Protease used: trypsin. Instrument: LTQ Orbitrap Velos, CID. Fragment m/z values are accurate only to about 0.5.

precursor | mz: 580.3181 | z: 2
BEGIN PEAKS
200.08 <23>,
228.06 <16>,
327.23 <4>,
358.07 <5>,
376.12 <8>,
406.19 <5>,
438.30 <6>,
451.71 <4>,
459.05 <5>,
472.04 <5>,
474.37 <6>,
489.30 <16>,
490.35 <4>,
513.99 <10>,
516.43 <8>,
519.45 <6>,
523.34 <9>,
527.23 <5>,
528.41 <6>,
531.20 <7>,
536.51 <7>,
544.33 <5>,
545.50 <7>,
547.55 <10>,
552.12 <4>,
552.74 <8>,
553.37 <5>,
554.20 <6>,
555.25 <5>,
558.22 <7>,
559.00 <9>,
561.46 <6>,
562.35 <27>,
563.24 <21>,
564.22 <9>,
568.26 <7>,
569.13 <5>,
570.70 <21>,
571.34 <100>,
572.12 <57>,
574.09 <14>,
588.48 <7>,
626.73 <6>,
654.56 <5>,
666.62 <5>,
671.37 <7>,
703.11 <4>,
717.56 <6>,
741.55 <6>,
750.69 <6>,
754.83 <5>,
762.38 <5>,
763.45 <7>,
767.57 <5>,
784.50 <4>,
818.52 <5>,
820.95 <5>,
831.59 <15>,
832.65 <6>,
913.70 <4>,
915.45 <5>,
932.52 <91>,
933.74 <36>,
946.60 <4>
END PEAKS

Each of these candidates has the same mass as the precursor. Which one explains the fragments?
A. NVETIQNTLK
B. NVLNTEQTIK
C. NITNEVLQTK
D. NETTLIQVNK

Candidate C.

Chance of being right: 99%
Annotated peaks:
200.08 → a2
228.06 → b2
376.12 → y3
489.30 → y4
490.35 → y4 isotope
523.34 → y9++
554.20 → b5-H2O
571.34 → p-H2O++
588.48 → y5
671.37 → b6
717.56 → y6
784.50 → b7
831.59 → y7
832.65 → y7 isotope
915.45 → y8-NH3
932.52 → y8